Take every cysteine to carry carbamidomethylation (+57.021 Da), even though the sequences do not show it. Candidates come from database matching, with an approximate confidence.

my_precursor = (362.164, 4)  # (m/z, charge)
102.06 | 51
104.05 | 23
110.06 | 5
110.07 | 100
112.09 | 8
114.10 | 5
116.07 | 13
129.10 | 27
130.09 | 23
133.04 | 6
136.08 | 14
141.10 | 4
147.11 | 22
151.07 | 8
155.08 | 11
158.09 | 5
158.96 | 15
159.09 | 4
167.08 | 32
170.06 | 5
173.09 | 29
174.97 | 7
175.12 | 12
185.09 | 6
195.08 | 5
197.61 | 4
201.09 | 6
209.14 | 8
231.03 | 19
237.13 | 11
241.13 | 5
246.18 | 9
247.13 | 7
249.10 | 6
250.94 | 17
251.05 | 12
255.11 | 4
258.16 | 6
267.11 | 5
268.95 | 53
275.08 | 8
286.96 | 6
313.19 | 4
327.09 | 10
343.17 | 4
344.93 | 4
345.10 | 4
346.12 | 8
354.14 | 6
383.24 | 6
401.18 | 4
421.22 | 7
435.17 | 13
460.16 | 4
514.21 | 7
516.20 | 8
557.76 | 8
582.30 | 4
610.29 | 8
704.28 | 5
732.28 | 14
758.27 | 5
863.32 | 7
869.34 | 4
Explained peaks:
  110.07 immonium H
  102.06 immonium E
  173.09 a2
  129.10 y1-H2O
  130.09 y1-NH3
  104.05 immonium M
  147.11 y1
  246.18 y2
  557.76 y9++
  112.09 immonium R-NH3
  516.20 internal DRED
  383.24 y3
  201.09 b2
  354.14 internal SEH
  401.18 internal DRE
Candidate sequences:
1. AEMDREDSEHVK [fairly confident, 90%]
Modifications: none
Monoisotopic mass: 1444.6253 Da
Matched intensity: 43%
Organism: Rattus norvegicus
Stretches of unproven order: A1-E2, D4-E9

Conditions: This one is from Rattus norvegicus. Protease: trypsin.